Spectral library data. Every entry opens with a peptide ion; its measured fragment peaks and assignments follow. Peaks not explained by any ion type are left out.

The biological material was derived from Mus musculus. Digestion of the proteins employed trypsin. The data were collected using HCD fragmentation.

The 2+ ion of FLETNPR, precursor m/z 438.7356
pk 120.081 999 Imm-F
pk 158.092 39 y1-NH3
pk 175.120 170 y1
pk 213.088 32 internal-ET-H2O
pk 231.101 25 internal-ET
pk 233.167 511 a2
pk 255.149 183 y2-NH3
pk 261.162 70 b2
pk 272.176 95 y2
pk 369.193 55 y3-NH3
pk 487.268 237 y4
pk 598.308 69 y5-H2O
pk 616.312 349 y5
pk 729.399 41 y6
Confidence: 95%